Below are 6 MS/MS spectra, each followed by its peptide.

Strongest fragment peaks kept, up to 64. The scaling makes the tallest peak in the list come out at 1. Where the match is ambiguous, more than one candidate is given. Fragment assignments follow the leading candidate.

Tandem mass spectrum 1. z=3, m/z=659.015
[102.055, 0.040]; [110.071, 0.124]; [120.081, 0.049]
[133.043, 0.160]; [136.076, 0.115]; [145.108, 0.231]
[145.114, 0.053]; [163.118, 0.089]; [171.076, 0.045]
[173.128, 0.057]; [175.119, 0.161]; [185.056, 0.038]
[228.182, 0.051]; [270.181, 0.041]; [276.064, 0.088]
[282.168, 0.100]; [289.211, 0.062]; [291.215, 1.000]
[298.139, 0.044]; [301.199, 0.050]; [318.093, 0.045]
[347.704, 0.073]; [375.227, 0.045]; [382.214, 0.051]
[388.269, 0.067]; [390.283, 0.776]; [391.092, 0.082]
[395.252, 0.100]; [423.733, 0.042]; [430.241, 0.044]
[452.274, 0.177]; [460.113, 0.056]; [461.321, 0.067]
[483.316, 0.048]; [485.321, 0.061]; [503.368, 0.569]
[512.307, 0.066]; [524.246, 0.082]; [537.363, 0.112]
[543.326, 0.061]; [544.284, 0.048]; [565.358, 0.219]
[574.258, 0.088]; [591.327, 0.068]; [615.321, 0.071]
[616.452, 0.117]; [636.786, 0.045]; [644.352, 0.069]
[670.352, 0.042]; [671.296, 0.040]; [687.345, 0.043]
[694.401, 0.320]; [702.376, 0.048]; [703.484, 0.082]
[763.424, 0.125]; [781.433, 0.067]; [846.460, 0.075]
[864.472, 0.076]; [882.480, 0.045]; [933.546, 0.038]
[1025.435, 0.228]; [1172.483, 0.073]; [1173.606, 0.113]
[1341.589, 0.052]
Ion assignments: {"291.215": "y1", "390.283": "y2", "503.368": "y3", "616.452": "y4", "703.484": "y5", "933.546": "y7", "282.168": "b1", "395.252": "b2", "452.274": "b3", "565.358": "b4", "694.401": "b5", "347.704": "b5²⁺", "781.433": "b6", "882.480": "b7", "636.786": "b10²⁺", "763.424": "b6-H2O", "382.214": "b6-H2O²⁺", "864.472": "b7-H2O", "1341.589": "b11-H2O", "671.296": "b11-H2O²⁺", "537.363": "a4", "276.064": "internal-C[+57.0215]D", "318.093": "internal-DDS", "391.092": "internal-C[+57.0215]DD", "102.055": "immonium E", "110.071": "immonium H", "133.043": "immonium C(cam)", "145.108": "whole tag"}
Proposed peptides:
1. [+144.1021]-HLGLESTC[+57.0215]DDSIIVK[+144.1021] (confident, 99%)

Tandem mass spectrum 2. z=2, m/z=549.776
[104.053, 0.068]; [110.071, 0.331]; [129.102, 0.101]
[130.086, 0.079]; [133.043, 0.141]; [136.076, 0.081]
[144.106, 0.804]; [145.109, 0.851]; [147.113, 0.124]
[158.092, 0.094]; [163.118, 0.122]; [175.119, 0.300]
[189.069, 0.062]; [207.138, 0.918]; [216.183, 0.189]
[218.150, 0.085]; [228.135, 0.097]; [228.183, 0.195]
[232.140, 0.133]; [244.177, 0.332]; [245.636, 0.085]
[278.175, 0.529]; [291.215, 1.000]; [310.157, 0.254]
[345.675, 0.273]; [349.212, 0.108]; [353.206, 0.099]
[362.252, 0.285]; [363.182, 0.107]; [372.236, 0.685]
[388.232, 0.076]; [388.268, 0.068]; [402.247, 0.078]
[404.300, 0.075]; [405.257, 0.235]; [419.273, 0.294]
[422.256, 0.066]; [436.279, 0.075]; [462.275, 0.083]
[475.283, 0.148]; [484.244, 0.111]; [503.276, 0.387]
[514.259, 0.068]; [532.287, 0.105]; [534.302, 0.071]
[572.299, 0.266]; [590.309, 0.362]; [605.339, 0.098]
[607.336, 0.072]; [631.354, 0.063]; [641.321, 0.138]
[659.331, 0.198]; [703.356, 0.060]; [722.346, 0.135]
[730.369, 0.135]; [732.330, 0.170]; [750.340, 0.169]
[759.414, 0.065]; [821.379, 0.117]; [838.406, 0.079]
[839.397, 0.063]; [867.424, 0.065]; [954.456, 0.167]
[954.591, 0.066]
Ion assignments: {"291.215": "y1", "405.257": "y2", "534.302": "y3", "605.339": "y4", "867.424": "y6", "232.140": "b1", "363.182": "b2", "388.232": "y2-NH3", "104.053": "immonium M", "145.109": "whole tag"}
Proposed peptides:
1. [+144.1021]-SMMAENK[+144.1021] (probable, 90%)

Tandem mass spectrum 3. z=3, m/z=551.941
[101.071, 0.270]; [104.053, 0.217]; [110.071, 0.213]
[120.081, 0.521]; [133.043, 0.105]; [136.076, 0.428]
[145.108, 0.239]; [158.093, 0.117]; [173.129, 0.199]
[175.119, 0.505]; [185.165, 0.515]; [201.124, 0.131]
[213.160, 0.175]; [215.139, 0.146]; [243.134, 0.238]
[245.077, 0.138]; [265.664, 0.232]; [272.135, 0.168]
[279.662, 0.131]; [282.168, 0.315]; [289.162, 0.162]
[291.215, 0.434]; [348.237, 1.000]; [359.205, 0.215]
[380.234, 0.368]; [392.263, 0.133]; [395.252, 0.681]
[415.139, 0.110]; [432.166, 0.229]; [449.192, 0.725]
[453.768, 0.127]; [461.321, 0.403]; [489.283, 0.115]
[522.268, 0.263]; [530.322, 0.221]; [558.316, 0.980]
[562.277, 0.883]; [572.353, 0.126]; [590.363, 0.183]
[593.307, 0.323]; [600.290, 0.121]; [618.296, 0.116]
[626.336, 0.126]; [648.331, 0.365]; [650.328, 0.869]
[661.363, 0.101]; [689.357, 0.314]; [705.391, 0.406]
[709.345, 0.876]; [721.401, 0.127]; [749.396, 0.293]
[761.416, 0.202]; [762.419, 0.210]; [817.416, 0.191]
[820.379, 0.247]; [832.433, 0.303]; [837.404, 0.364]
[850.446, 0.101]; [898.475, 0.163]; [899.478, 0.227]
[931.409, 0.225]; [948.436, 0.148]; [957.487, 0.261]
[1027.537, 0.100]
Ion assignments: {"175.119": "y1", "289.162": "y2", "449.192": "y3", "562.277": "y4", "709.345": "y5", "837.404": "y6", "282.168": "b1", "395.252": "b2", "558.316": "b3", "279.662": "b3²⁺", "689.357": "b4", "817.416": "b5", "158.093": "y1-NH3", "272.135": "y2-NH3", "432.166": "y3-NH3", "820.379": "y6-NH3", "948.436": "y7-NH3", "530.322": "a3", "661.363": "a4", "101.071": "immonium Q", "104.053": "immonium M", "110.071": "immonium H", "120.081": "immonium F", "133.043": "immonium C(cam)", "136.076": "immonium Y", "145.108": "whole tag"}
Proposed peptides:
1. [+144.1021]-HLYMQQFLC[+57.0215]NR (confident, 99%)

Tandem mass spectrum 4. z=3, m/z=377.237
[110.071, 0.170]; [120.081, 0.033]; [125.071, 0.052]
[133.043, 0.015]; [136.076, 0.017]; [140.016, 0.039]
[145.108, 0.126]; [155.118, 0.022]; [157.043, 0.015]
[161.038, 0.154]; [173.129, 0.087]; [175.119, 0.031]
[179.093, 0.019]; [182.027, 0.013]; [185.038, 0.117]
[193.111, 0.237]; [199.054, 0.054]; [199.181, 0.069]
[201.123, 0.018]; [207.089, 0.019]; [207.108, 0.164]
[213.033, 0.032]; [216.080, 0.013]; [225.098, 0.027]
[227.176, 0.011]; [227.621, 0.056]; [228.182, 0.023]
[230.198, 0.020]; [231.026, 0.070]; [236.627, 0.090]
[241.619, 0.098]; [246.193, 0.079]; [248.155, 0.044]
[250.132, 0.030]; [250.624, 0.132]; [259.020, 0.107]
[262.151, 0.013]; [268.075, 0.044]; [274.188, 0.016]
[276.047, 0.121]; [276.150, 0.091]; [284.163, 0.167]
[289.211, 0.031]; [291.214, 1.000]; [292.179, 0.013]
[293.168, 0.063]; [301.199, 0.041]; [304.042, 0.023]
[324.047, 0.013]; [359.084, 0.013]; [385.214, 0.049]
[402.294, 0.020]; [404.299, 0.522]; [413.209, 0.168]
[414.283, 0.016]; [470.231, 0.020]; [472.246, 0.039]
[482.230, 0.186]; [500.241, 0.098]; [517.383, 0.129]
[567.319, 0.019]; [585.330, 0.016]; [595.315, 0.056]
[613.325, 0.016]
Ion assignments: {"291.214": "y1", "404.299": "y2", "517.383": "y3", "276.150": "b1", "413.209": "b2", "207.108": "b2²⁺", "500.241": "b3", "250.624": "b3²⁺", "613.325": "b4", "274.188": "y1-NH3", "482.230": "b3-H2O", "241.619": "b3-H2O²⁺", "595.315": "b4-H2O", "248.155": "a1", "385.214": "a2", "472.246": "a3", "585.330": "a4", "173.129": "internal-SL-CO", "199.181": "internal-LL-CO", "201.123": "internal-SL", "207.089": "internal-HS-H2O", "225.098": "internal-HS", "227.176": "internal-LL", "110.071": "immonium H", "145.108": "whole tag"}
Proposed peptides:
1. [+144.1021]-MHSLLIK[+144.1021] (confident, 99%)

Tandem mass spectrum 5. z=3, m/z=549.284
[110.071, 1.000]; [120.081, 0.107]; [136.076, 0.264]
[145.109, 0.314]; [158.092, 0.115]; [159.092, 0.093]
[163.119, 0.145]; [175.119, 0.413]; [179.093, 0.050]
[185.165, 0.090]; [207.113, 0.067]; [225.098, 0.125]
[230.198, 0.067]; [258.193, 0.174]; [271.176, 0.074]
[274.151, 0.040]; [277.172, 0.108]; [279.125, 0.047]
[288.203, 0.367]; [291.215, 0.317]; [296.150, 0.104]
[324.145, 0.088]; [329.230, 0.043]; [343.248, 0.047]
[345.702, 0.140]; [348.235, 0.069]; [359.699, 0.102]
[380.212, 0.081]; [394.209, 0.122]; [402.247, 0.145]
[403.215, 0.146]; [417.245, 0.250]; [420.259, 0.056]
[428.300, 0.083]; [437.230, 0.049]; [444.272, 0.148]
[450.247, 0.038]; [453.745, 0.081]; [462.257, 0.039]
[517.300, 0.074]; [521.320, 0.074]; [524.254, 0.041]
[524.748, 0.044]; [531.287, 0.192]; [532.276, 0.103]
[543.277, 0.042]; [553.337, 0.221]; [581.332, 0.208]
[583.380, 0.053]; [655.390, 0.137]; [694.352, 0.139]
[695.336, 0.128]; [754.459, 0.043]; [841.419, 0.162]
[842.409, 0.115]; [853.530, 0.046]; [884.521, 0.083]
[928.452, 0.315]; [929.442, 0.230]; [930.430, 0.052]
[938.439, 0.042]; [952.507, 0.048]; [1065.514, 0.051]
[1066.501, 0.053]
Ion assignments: {"175.119": "y1", "288.203": "y2", "417.245": "y3", "531.287": "y4", "694.352": "y5", "841.419": "y6", "928.452": "y7", "1065.514": "y8", "258.193": "b1", "444.272": "b2", "581.332": "b3", "359.699": "b4²⁺", "403.215": "b5²⁺", "158.092": "y1-NH3", "271.176": "y2-NH3", "524.254": "y8-H2O²⁺", "524.748": "y8-NH3²⁺", "394.209": "b5-H2O²⁺", "230.198": "a1", "553.337": "a3", "543.277": "prec-H2O³⁺", "225.098": "internal-HS", "296.150": "internal-WH-CO", "324.145": "internal-WH", "110.071": "immonium H", "120.081": "immonium F", "136.076": "immonium Y", "159.092": "immonium W", "145.109": "whole tag"}
Proposed peptides:
1. [+144.1021]-IWHHSFYNELR (confident, 99%)

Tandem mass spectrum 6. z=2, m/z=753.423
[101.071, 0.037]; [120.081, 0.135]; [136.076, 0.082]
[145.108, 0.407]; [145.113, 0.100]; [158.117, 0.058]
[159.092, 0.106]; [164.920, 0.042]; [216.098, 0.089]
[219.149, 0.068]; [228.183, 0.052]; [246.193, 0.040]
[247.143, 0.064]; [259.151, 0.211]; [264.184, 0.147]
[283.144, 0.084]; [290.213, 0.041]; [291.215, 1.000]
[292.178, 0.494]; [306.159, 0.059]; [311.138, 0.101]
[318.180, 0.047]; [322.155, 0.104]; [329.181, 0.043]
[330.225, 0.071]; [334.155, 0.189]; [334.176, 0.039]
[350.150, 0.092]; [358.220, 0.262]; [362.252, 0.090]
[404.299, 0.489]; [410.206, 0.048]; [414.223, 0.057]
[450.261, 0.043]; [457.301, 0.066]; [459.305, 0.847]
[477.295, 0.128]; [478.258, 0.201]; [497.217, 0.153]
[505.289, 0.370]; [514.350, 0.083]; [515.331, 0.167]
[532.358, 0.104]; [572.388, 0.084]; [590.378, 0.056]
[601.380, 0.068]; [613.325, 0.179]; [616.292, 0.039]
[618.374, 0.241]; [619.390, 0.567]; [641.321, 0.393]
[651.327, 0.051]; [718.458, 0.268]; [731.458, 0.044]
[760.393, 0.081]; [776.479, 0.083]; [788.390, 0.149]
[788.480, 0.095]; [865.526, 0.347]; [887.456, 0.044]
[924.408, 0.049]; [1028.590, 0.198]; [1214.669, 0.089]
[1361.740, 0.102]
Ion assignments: {"291.215": "y1", "404.299": "y2", "532.358": "y3", "619.390": "y4", "718.458": "y5", "865.526": "y6", "1028.590": "y7", "1214.669": "y8", "292.178": "b1", "478.258": "b2", "641.321": "b3", "788.390": "b4", "887.456": "b5", "514.350": "y3-H2O", "515.331": "y3-NH3", "601.380": "y4-H2O", "264.184": "a1", "450.261": "a2", "613.325": "a3", "760.393": "a4", "216.098": "internal-SQ", "219.149": "internal-FV-CO", "247.143": "internal-FV", "283.144": "internal-YF-CO", "311.138": "internal-YF", "322.155": "internal-WY-CO", "329.181": "internal-SQL", "334.176": "internal-FVS", "350.150": "internal-WY", "410.206": "internal-YFV", "497.217": "internal-WYF", "101.071": "immonium Q", "120.081": "immonium F", "136.076": "immonium Y", "159.092": "immonium W", "145.108": "whole tag"}
Proposed peptides:
1. [+144.1021]-FWYFVSQLK[+144.1021] (confident, 99%)

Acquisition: Sample organism: Mus musculus. The sample: material: sperm; itraq mix: Cmtm4 knockout and wild type. Enzyme used for proteolysis: trypsin. Recorded on Q Exactive.